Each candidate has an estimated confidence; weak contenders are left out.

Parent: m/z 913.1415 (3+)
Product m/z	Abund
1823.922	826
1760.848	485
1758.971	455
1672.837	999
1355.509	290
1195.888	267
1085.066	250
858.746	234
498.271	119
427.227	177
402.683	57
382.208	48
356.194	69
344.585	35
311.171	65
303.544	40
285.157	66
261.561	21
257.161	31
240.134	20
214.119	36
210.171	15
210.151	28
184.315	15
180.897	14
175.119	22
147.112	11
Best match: AAAAAAAAPAAGTVASGEPTEVVELGSNKR - 0.90
Modifications: none
Molecular formula: C115H193N35O42
Calculated mass: 2736.4042 Da
Intensity explained: 39%
Backbone bonds with an ion: 8 of 29
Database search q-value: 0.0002
Protein match: DEK-C domain-containing protein (CHLRE_07g325722v5, A0A2K3DJD3)
Protein's organism: Chlamydomonas reinhardtii
Order taken from the database: P9-V14, A15-K29
Annotated peaks: 1672.84 y16, 1085.07 y22^2, 427.23 b6, 498.27 b7, 356.19 b5, 285.16 b4, 311.17 AAAP internal, 214.12 b3, 257.16 a4, 175.12 y1, 240.13 AAP internal

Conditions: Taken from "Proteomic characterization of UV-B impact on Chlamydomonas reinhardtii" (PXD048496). Sample: Chlamydomonas reinhardtii. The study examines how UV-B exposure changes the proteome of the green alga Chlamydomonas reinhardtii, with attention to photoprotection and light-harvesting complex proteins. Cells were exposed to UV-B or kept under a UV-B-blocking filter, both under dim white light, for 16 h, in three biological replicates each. Recorded for this sample: material: cells, membrane-enriched pellet; treatment: UV-B; time: 16 h; medium: High Salt Medium. The protease here was trypsin. The instrument was Q Exactive HF.